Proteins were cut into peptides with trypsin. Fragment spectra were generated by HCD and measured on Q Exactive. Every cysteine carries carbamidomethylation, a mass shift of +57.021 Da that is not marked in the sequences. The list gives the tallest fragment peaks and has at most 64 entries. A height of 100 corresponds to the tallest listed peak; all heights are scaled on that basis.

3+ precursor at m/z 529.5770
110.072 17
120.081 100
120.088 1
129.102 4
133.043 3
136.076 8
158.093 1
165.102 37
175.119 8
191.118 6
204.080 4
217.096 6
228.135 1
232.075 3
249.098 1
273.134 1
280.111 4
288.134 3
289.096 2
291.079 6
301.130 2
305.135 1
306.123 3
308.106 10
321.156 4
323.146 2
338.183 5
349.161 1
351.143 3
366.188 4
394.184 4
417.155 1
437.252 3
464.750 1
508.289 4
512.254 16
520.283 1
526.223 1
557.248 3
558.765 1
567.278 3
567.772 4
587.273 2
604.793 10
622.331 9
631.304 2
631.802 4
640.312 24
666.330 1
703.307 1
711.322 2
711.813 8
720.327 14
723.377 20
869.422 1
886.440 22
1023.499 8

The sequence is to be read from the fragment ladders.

The precursor appears at m/z 529.5770 with charge 3+; its neutral mass is 1585.709 Da.

Start at 19.018 (water plus a proton) and follow the y series from the C-terminus:
y1 175.119: +156.101 = R
y2 338.183: +163.064 = Y
y3 437.252: +99.069 = V
y4 508.289: +71.037 = A
y5 622.331: +114.042 = N
y6 723.377: +101.046 = T
y7 886.440: +163.063 = Y
y8 1023.499: +137.059 = H
What remains between the final y ion and the whole peptide (MH+)? 563.22 = residues left unassigned

Putting the steps together: [563.22 Da]HYTNAVYR. This is not a full sequence.

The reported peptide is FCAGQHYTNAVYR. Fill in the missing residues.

Gap 563.22 -> FC[Carbamidomethyl]AGQ (563.216)
Its calculated mass is 1585.710 Da, and the precursor gives 1585.709.

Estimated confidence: 99%
Peaks accounted for:
| m/z | ion |
|---|---|
| 175.12 | y1 |
| 338.18 | y2 |
| 437.25 | y3 |
| 508.29 | y4 |
| 622.33 | y5 |
| 723.38 | y6 |
| 886.44 | y7 |
| 1023.50 | y8 |
| 512.25 | y8^2+ |
| 604.79 | y10^2+ |
| 640.31 | y11^2+ |
| 720.33 | y12^2+ |
| 308.11 | b2 |
| 351.14 | b6^2+ |
| 158.09 | y1-NH3 |
| 321.16 | y2-NH3 |
| 869.42 | y7-NH3 |
| 567.28 | y9-H2O^2+ |
| 567.77 | y9-NH3^2+ |
| 631.30 | y11-H2O^2+ |
| 631.80 | y11-NH3^2+ |
| 711.32 | y12-H2O^2+ |
| 711.81 | y12-NH3^2+ |
| 280.11 | a2 |
| 204.08 | int(CA-CO) |
| 232.08 | int(CA) |
| 273.13 | int(HY-CO) |
| 289.10 | int(CAG) |
| 301.13 | int(HY) |
| 323.15 | int(GQH) |
| 394.18 | int(AGQH) |
| 417.16 | int(CAGQ) |
| 110.07 | imm(H) |
| 120.08 | imm(F) |
| 133.04 | imm(C(cam)) |
| 136.08 | imm(Y) |